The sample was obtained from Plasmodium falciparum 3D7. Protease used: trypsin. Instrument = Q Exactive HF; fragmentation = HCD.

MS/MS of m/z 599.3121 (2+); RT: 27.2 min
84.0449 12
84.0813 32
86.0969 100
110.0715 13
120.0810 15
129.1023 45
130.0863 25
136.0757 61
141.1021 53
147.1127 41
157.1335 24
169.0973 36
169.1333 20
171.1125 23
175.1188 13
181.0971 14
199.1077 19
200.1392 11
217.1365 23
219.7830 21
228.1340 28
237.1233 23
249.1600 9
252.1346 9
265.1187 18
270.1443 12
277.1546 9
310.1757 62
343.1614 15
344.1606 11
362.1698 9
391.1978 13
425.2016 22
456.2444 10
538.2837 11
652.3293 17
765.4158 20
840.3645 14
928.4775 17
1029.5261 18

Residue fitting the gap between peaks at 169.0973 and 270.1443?
Gap 101.0470: threonine (T), residue mass 101.0477.

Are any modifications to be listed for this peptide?
No, none to report.

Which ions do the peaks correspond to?
y1 +K = 147.11 | y2 +Y = 310.18 | y3 +D = 425.20 | y4 +I = 538.28 | y5 +N = 652.33 | y6 +L = 765.42 | y7 +Y = 928.48 | y8 +T = 1029.53 | b2 +AP = 169.10 | b3 +T = 270.14 | y1-H2O = 129.10 | y1-NH3 = 130.09 | b3-H2O = 252.13 | a2 = 141.10 | int. PT-CO = 171.11 | int. PT-H2O = 181.10 | int. PT = 199.11 | int. LN-CO = 200.14 | int. LN = 228.13 | int. TY-CO = 237.12 | int. YL-CO = 249.16 | int. TY = 265.12 | int. YL = 277.15 | int. NID = 343.16 | int. PTY-H2O = 344.16 | int. PTY = 362.17 | int. YLN = 391.20 | int. LNID = 456.24 | imm K-NH3 = 84.08 | imm L/I = 86.10 | imm Y = 136.08

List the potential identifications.
APTYLNIDYK
Est. probability: 0.99

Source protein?
Acyl-CoA synthetase (PF3D7_0619500, C6KT35), residues 821 to 830.

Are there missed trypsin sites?
The peptide contains none.

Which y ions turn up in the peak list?
y1, y2, y3, y4, y5, y6, y7 and y8.